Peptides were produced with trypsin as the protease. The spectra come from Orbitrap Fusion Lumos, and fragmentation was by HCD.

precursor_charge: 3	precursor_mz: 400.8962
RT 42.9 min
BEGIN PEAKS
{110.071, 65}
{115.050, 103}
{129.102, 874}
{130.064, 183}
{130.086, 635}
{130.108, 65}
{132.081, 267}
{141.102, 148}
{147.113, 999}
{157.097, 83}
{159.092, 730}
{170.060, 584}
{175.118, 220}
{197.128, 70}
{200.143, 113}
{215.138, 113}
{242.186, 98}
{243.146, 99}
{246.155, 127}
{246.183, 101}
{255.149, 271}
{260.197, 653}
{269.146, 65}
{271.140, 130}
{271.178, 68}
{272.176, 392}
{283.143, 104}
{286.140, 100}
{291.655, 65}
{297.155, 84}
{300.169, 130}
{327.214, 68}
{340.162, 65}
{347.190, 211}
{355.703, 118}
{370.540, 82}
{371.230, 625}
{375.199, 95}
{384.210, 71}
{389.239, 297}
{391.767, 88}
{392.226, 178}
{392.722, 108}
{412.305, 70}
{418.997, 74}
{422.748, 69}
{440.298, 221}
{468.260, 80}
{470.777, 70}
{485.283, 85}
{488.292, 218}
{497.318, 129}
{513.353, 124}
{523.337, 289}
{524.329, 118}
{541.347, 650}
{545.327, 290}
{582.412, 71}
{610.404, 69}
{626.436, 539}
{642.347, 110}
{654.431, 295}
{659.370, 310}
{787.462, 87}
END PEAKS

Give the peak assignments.
147.113 (y1 +K), 260.197 (y2 +I), 389.239 (y3 +E), 545.327 (y5 +GV), 659.370 (y6 +N), 300.169 (b2 +WL), 129.102 (y1-H2O), 130.086 (y1-NH3), 242.186 (y2-H2O), 371.230 (y3-H2O), 642.347 (y6-NH3), 272.176 (a2), 271.140 (internal-NGV), 286.140 (internal-GVE), 159.092 (imm. W)

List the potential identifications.
#1 WLK[GG]NGVEIK - 0.99
Probable second peptide in the scan: RGILTLK, 2+, precursor 400.77. Ions: 327.214 (b3), 440.298 (b4), 541.347 (b5), 654.431 (b6)